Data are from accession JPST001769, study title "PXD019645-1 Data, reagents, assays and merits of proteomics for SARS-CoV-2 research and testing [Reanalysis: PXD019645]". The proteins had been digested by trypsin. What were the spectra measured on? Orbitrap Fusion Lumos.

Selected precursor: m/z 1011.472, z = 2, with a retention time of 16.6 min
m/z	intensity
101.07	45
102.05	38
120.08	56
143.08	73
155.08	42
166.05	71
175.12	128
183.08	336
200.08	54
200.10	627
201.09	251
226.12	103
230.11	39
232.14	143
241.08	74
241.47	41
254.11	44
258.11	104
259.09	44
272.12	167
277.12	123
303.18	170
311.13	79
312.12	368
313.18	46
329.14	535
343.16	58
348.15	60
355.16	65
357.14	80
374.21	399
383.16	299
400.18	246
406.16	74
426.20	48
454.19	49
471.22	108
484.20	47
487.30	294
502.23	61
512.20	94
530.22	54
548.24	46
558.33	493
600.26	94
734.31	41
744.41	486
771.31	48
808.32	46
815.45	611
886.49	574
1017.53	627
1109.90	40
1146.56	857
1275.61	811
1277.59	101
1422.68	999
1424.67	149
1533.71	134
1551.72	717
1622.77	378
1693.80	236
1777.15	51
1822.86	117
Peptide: AQEAAEFEEMAAWALAAGR (very high)
PTMs: none; Calculated monoisotopic mass: 2020.9313 Da; Matched intensity: 89%; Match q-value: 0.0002; Precursor neutral mass: 2020.929 Da; Residues the ladder does not order: A1-Q2
Identified fragments: 175.12 [y1], 232.14 [y2], 303.18 [y3], 374.21 [y4], 487.30 [y5], 558.33 [y6], 744.41 [y7], 815.45 [y8], 886.49 [y9], 1017.53 [y10], 1146.56 [y11], 1275.61 [y12], 1422.68 [y13], 1551.72 [y14], 1622.77 [y15], 1693.80 [y16], 200.10 [b2], 329.14 [b3], 400.18 [b4], 471.22 [b5], 600.26 [b6], 1533.71 [y14-H2O], 183.08 [b2-NH3], 311.13 [b3-H2O], 312.12 [b3-NH3], 383.16 [b4-NH3], 454.19 [b5-NH3], 143.08 [int. AA], 201.09 [int. EA], 230.11 [int. QE-CO], 241.08 [int. EE-H2O], 254.11 [int. EAA-H2O], 258.11 [int. QE], 259.09 [int. EE], 272.12 [int. EAA], 277.12 [int. EF], 313.18 [int. LAAG], 348.15 [int. AEF], 406.16 [int. EFE], 101.07 [immonium Q], 102.05 [immonium E], 120.08 [immonium F]